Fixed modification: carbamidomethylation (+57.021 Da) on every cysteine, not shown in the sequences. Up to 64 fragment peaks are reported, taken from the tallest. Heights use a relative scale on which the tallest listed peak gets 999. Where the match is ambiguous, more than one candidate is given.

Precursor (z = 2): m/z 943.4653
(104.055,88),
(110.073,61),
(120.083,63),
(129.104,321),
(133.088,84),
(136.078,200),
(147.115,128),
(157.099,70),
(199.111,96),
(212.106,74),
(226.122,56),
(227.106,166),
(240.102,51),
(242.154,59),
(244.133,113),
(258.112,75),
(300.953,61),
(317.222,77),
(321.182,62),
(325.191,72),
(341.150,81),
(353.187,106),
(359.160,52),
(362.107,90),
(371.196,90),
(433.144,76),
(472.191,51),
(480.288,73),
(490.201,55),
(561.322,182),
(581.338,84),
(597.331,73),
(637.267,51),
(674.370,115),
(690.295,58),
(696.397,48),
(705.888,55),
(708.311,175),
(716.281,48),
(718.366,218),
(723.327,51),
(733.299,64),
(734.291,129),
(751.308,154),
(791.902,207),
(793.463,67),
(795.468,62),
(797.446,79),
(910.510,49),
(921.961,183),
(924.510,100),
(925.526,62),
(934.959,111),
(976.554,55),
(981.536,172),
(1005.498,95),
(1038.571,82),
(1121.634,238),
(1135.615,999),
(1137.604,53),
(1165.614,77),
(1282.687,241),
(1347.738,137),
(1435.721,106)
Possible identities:
  (carb)-AMDDKFPGGETLTYGLK [85%]
Modified residues: carbamylation on the N-terminus
Elemental formula: C83H128N20O28S
Theoretical neutral mass: 1884.8928 Da
Precursor error: +12.3 ppm
Explained intensity: 49%
Organism: Carnobacterium maltaromaticum
Fragment assignments: 1135.615 y11, 129.104 y1-H2O, 1282.687 y12, 136.078 immonium Y, 981.536 y9, 751.308 b6, 734.291 b6-NH3, 147.115 y1, 934.959 p-NH3++, 924.510 y8, 362.107 int MDD, 104.055 immonium M, 581.338 y5, 1038.571 y10, 341.150 int PGGE, 317.222 y3, 212.106 int PGG, 480.288 y4, 733.299 b6-H2O, 120.083 immonium F, 795.468 y7, 490.201 int MDDK, 705.888 y13++, 359.160 int DDK, 723.327 a6

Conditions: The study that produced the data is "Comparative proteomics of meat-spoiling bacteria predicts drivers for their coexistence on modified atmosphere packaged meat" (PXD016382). Sample conditions: material: bacterial cells; medium: meat simulation medium; time: exponential growth phase. Proteolysis: trypsin. Data were collected with HCD fragmentation on Q Exactive HF-X.